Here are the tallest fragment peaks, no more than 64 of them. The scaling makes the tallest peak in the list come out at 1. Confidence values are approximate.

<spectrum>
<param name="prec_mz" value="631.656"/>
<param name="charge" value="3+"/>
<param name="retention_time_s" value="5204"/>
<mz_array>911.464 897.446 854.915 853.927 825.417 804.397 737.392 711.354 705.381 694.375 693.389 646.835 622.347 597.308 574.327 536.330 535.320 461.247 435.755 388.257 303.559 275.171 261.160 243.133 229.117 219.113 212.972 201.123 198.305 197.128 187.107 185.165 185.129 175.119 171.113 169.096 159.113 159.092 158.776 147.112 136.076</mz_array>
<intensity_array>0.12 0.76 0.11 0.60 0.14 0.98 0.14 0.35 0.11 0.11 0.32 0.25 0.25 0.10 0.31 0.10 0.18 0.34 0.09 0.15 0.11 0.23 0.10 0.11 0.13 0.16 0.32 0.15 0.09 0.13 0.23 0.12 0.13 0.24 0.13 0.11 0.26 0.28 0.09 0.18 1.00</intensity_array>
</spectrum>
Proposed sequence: not identified
Precursor neutral mass: 1891.946 Da

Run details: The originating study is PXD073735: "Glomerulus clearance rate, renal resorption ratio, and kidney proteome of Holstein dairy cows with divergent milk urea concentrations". Species of origin: Bos taurus. Conditions of this sample: strain: German Holstein; material: kidney cortex and medulla; medium: total mixed ration, 15% crude protein. Proteolysis was carried out with trypsin. The instrument in this experiment was Q Exactive HF.